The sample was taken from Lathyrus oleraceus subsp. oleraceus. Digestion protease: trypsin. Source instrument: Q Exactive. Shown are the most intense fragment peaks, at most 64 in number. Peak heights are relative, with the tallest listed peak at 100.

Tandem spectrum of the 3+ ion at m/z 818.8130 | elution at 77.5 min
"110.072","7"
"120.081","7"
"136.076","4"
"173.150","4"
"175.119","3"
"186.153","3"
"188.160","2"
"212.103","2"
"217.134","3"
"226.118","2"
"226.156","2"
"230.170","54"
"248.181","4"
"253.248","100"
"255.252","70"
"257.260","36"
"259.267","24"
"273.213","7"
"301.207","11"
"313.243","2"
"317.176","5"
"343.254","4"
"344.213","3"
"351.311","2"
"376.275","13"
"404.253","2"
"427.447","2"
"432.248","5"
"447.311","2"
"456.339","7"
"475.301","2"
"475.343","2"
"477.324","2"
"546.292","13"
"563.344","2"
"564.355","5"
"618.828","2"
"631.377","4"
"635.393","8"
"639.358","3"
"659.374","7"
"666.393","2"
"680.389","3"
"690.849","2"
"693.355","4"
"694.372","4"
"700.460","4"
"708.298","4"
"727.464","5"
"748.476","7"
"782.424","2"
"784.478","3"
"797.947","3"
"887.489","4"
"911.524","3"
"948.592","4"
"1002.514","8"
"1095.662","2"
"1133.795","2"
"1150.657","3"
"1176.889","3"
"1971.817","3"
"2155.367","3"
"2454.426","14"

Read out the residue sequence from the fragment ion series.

The precursor's neutral mass is 2453.417 Da, given m/z 818.8130 and charge 3+.

With water plus a proton (19.018) as the starting point, the y ladder from the C-terminus reads:
y1 376.275: +357.257 = K(+229.16)
y2 477.324: +101.049 = T
y3 564.355: +87.031 = S
y4 635.393: +71.038 = A
y5 748.476: +113.083 = L/I
y7 948.592: +200.116 = a mass that would fit L/I + S, or T + V
y8 1095.662: +147.070 = F
From the last y ion to the intact peptide (MH+): 1358.76 = residues left unassigned

Here is the b series, read from the N-terminus and starting from a proton (1.007):
b1 301.207: +300.200 = A with the terminal +229.16
b2 432.248: +131.041 = M
b3 546.292: +114.044 = N
b4 659.374: +113.082 = L/I
b6 887.489: +228.115 = a mass that would fit D + L/I, or E + V
b7 1002.514: +115.025 = D

From b 1002.514, y 1095.662 and the neutral mass: 357.26 = K(+229.16)

Reading, N- to C-terminus: (+229.16)-AMNL{228.115}DK(+229.16)F{200.116}LASTK(+229.16) (unresolved stretches are given as masses). L stands for leucine or isoleucine, which have the same mass.

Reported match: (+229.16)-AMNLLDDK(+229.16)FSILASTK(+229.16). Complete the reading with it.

228.115 = LD (calculated 228.111)
200.116 = SI (calculated 200.116)
Total: 2453.417 Da calculated, 2453.417 Da from the precursor.

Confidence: confident, 99%
What each peak is: 230.170: intact tag; 2454.426: precursor; 376.275: y1; 546.292: b3; 301.207: b1; 635.393: y4; 1002.514: b7; 748.476: y5; 273.213: a1; 120.081: imm(F); 659.374: b4; 564.355: y3; 432.248: b2; 948.592: y7; 887.489: b6; 631.377: a4; 784.478: y10^2; 680.389: b8^2; 1095.662: y8; 477.324: y2; 404.253: a2